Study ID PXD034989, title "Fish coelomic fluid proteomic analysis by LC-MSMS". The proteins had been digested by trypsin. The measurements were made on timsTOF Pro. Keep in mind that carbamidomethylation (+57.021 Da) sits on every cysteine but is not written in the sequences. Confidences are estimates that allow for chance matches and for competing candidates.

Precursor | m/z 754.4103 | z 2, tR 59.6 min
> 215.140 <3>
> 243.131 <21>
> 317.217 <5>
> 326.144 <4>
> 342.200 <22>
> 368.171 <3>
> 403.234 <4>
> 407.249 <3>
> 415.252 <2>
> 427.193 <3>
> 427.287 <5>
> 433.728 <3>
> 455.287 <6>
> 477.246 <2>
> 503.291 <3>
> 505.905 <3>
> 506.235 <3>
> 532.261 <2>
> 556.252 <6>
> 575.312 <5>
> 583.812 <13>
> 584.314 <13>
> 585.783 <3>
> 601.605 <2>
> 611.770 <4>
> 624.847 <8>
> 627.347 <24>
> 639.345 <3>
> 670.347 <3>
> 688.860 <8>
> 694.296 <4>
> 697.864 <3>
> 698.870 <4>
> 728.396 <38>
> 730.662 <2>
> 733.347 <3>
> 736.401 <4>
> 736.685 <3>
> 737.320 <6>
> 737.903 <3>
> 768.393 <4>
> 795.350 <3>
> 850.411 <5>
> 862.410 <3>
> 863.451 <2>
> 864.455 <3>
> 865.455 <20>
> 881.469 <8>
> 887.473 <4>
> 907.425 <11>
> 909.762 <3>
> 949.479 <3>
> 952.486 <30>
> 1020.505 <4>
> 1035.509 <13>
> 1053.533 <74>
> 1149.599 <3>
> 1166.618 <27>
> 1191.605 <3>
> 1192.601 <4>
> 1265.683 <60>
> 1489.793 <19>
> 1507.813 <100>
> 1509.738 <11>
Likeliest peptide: LEVLTSHTFYGLK
Reliability: 0.99
Modifications: none; Formula: C71H110N16O20; Theoretical neutral mass: 1506.8082 Da; Precursor error: -1.4 ppm; Bond coverage: 9 of 12; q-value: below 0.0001; Measured neutral mass: 1506.806 Da; Residues the ladder does not order: F9-Y10, G11-K13
Ions assigned: {"y3": 317.217, "y5": 627.347, "y6": 728.396, "y7": 865.455, "y8": 952.486, "y9": 1053.533, "y10": 1166.618, "y10 2+": 583.812, "y11": 1265.683, "y12 2+": 697.864, "b2": 243.131, "b3": 342.200, "b4": 455.287, "b8": 881.469, "b10": 1191.605, "y10-NH3": 1149.599, "y12-H2O 2+": 688.860, "b8-H2O": 863.451, "a2": 215.140, "a4": 427.287, "precursor": 1507.813, "int TSH": 326.144, "int TSHT": 427.193, "y10 2+ 13C": 584.314, "b8-H2O 13C": 864.455, "b10 13C": 1192.601}